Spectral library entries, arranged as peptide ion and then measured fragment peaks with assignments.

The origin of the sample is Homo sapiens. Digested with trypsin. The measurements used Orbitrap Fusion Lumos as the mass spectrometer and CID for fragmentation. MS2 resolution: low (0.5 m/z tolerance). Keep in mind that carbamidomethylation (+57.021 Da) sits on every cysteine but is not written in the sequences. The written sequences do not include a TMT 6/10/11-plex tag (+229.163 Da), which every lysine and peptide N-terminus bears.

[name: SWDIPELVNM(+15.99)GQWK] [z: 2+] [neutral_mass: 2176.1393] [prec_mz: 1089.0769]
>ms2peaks
	[376.25,1] = y1
	[562.27,2]
	[618.27,21] = b3
	[619.27,9] = b3+i
	[703.34,1]
	[731.35,12] = b4
	[732.39,5] = b4+i
	[747.21,2]
	[748.26,2]
	[944.56,1]
	[945.47,2]
	[957.34,1]
	[958.38,3]
	[1008.48,3] = y6
	[1009.30,2]
	[1010.36,1]
	[1011.27,1]
	[1025.42,1]
	[1043.59,2]
	[1044.78,2]
	[1048.48,4]
	[1049.24,5]
	[1056.84,2]
	[1057.69,100]
	[1070.46,1]
	[1071.48,3]
	[1072.43,1]
	[1108.57,1]
	[1157.66,1]
	[1169.59,2] = b8
	[1170.77,4]
	[1221.75,1]
	[1284.62,1]
	[1382.68,4]
	[1383.71,8]
	[1384.74,1]
	[1430.97,2]
	[1446.75,6] = y10
	[1447.81,13]
	[1448.91,3]
	[1495.93,2]
	[1496.88,4]
	[1497.69,1]
	[1559.85,4] = y11
	[1560.82,7]
	[1561.69,1]
Match probability: 0.99

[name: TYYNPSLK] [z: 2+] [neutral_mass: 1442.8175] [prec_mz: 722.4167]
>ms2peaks
	[230.21,15]
	[248.26,3]
	[287.24,3]
	[303.22,6] = a1
	[331.22,18] = b1
	[376.28,30] = y1
	[450.22,3]
	[466.23,7] = a2
	[476.27,5] = b2-H2O
	[489.39,15] = y2
	[490.35,4] = y2+i
	[494.22,27] = b2
	[495.08,3] = b2+i
	[576.39,9] = y3
	[629.36,13] = a3
	[633.19,6]
	[643.83,4]
	[644.95,4]
	[651.35,4]
	[655.40,6] = y4-H2O
	[657.32,37] = b3
	[658.28,5] = b3+i
	[673.43,100] = y4
	[674.33,21] = y4+i
	[675.41,3]
	[690.27,19]
	[691.86,3]
	[700.41,24]
	[704.88,6]
	[707.58,4]
	[713.71,49] = parent-H2O^2
	[743.36,12] = a4
	[758.36,5]
	[759.37,3]
	[770.35,6]
	[771.40,74] = b4
	[772.60,12]
	[787.47,41] = y5
	[788.58,9] = y5+i
	[868.39,3] = b5
	[895.94,4]
	[950.75,37] = y6
	[955.54,14] = b6
	[960.13,7]
	[1004.69,4]
	[1005.88,4]
	[1006.76,3]
	[1040.78,6]
	[1050.55,6] = b7-H2O
	[1068.57,14] = b7
	[1069.60,4] = b7+i
	[1086.62,5]
	[1113.87,34] = y7
	[1214.74,15]
	[1215.77,3]
	[1268.75,3]
	[1269.74,3]
	[1271.66,3]
	[1285.74,8]
	[1286.74,35]
	[1287.70,18]
	[1288.67,36]
	[1289.63,20]
	[1290.57,4]
Match probability: 0.99

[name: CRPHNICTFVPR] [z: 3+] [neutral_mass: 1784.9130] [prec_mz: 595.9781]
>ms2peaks
	[248.17,7]
	[255.08,17] = y2-NH3
	[272.13,8] = y2
	[368.24,9]
	[376.50,7]
	[382.35,19]
	[390.54,10]
	[425.33,7]
	[439.15,42]
	[439.82,12]
	[447.96,25] = b5^2
	[481.74,9]
	[490.14,10]
	[491.06,7]
	[495.74,21]
	[504.20,18] = b6^2 or y8^2
	[518.26,13] = y4 or a2
	[535.93,10]
	[546.21,7] = b2
	[547.36,8]
	[559.27,7]
	[560.94,7]
	[563.95,22]
	[565.80,33]
	[567.22,7]
	[569.04,9]
	[570.45,11]
	[572.20,7] = y9^2
	[575.58,38]
	[577.05,9]
	[577.93,7]
	[578.84,9]
	[580.06,8]
	[581.30,46]
	[582.19,18]
	[584.67,83] = b7^2
	[587.35,26]
	[590.10,38] = parent-H2O^3
	[619.30,21] = y5
	[620.32,8] = y5+i
	[626.19,28]
	[634.93,31] = b8^2
	[686.12,21]
	[694.45,23]
	[699.31,23] = y11^2 or b9-H2O^2
	[708.52,99] = b9^2
	[712.03,20]
	[736.28,8]
	[742.48,12]
	[744.00,23]
	[749.40,12]
	[758.00,100] = b10^2
	[763.32,8] = b4-NH3
	[770.15,7]
	[779.38,50] = y6
	[780.53,18]
	[806.24,12]
	[807.22,10]
	[815.14,98]
	[816.19,51]
	[816.87,34]
	[892.44,14] = y7
	[893.33,7] = y7+i
	[1006.46,13] = y8
Match probability: 0.99

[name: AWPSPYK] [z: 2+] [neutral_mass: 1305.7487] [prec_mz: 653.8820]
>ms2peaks
	[230.18,13]
	[273.19,7] = a1
	[300.17,1]
	[301.23,28] = b1
	[302.15,1]
	[343.23,1]
	[371.20,1]
	[376.24,8] = y1
	[410.60,1]
	[443.28,3]
	[459.27,15] = a2
	[460.35,1]
	[473.37,3]
	[474.39,2]
	[486.46,3]
	[487.24,54] = b2
	[488.17,4] = b2+i
	[503.86,5] = y6^2
	[523.28,2]
	[539.26,1]
	[561.34,3]
	[574.87,1]
	[584.19,3] = b3
	[606.41,1]
	[621.76,2]
	[627.03,3]
	[632.64,2]
	[633.74,1]
	[636.36,23] = y3
	[637.27,3] = y3+i
	[638.07,1]
	[638.95,4]
	[641.50,1]
	[642.30,1]
	[643.38,2] = a4
	[644.93,9] = parent-H2O^2
	[648.12,1]
	[671.33,6] = b4
	[672.24,1] = b4+i
	[683.90,2]
	[701.40,2]
	[705.44,2]
	[708.52,1]
	[719.39,2]
	[723.50,9] = y4
	[733.16,1]
	[802.42,3] = y5-H2O
	[819.27,1]
	[820.61,100] = y5
	[833.44,1]
	[834.54,2]
	[893.34,2]
	[901.62,3]
	[903.24,3]
	[931.60,3] = b6
	[949.60,2]
	[964.55,2]
	[1006.71,21] = y6
	[1077.84,6]
	[1148.59,9]
	[1149.66,13]
	[1150.60,3]
	[1151.66,10]
	[1152.70,3]
Match probability: 0.99

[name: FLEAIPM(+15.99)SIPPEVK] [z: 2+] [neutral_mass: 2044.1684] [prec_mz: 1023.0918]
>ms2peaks
	[376.17,5] = y1
	[377.27,3] = b1
	[432.23,3]
	[475.25,4] = y2
	[604.37,3] = y3
	[619.32,10] = b3
	[690.43,37] = b4
	[701.35,3] = y4
	[775.39,6]
	[797.41,3]
	[798.55,92] = y5
	[802.64,8]
	[803.49,94] = b5
	[804.40,11] = b5+i
	[805.25,3]
	[807.55,3]
	[839.19,2]
	[867.58,2]
	[889.35,5]
	[890.47,6]
	[911.52,5] = y6
	[916.77,3]
	[953.46,3]
	[969.51,4]
	[970.30,3]
	[973.92,2]
	[974.93,3]
	[977.88,3]
	[982.18,3]
	[987.56,3]
	[990.10,3]
	[991.23,100]
	[994.64,3]
	[995.85,3]
	[998.80,3]
	[1000.81,3]
	[1001.44,5]
	[1005.08,7]
	[1006.70,3]
	[1014.13,7] = parent-H2O^2
	[1092.65,7]
	[1134.66,6] = b8
	[1155.63,4]
	[1156.51,4]
	[1165.65,3]
	[1178.71,33]
	[1179.67,10]
	[1183.66,5]
	[1184.55,3]
	[1219.69,3] = a9
	[1224.39,2]
	[1229.58,12] = b9-H2O
	[1230.71,4]
	[1242.71,69] = y9
	[1243.64,15] = y9+i
	[1244.56,3]
	[1247.77,30] = b9
	[1248.93,9] = b9+i
	[1355.77,5] = y10
	[1426.84,5] = y11
	[1612.73,3]
	[1613.76,8]
	[1887.84,3]
	[1888.95,2]
Match probability: 0.90
Runners-up: FLEAIP(+15.99)MSIPPEVK (0.10)